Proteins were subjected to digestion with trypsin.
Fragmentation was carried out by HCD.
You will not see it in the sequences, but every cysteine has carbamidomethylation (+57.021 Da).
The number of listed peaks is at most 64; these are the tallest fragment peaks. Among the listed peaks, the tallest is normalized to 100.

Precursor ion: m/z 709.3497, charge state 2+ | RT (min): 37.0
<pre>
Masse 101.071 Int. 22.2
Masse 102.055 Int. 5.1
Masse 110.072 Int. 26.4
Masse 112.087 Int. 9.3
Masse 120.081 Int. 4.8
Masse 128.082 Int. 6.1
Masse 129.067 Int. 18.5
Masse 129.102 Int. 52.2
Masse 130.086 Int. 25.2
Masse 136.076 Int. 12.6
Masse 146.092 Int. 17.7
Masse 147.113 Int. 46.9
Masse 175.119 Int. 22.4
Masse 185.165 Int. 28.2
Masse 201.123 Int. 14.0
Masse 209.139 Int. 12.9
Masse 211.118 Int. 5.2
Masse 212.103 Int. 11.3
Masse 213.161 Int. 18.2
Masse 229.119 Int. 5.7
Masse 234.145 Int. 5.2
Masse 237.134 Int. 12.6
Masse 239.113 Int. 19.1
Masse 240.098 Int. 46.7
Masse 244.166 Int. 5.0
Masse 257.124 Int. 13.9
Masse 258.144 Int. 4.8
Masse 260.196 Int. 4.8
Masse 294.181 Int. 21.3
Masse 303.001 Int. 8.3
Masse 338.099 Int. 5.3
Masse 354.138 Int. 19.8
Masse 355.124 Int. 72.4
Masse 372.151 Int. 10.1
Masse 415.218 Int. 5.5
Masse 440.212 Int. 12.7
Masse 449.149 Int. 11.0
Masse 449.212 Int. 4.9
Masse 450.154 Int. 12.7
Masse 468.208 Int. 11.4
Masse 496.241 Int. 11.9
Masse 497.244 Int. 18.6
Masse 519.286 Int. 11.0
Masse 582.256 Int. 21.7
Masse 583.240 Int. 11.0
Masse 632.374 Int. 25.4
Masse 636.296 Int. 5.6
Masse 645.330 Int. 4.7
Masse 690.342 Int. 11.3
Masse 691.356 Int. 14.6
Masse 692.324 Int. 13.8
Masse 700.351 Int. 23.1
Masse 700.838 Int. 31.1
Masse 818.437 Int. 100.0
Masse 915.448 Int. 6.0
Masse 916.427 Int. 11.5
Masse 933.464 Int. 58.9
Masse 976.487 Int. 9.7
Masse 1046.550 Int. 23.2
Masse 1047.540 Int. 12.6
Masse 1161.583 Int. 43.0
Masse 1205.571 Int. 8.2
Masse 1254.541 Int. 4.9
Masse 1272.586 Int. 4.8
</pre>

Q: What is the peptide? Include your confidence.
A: QQDLDGELRSEK - very strong, 99%

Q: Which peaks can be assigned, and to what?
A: 101.071 a1 | 102.055 immonium E | 112.087 immonium R-NH3 | 129.102 y1-H2O | 130.086 y1-NH3 | 147.113 y1 | 201.123 internal DL-CO | 229.119 internal DL | 239.113 b2-H2O | 240.098 b2-NH3 | 257.124 b2 | 258.144 y2-H2O | 354.138 b3-H2O | 355.124 b3-NH3 | 372.151 b3 | 468.208 b4-NH3 | 519.286 y4 | 582.256 b5-H2O | 583.240 b5-NH3 | 632.374 y5 | 636.296 b11++ | 700.351 p-H2O++ | 700.838 p-NH3++ | 818.437 y7 | 915.448 y8-H2O | 916.427 y8-NH3 | 933.464 y8 | 1046.550 y9 | 1161.583 y10

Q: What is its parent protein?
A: Cell division cycle 5-like protein (CDC5L, Q99459), residues 244 to 255.

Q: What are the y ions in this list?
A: y1, y4, y5, y7, y8, y9 and y10.

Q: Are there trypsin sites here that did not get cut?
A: It contains 1, located after R9.

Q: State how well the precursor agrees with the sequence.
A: The m/z calculates to 709.3495, so the error is +0.3 ppm.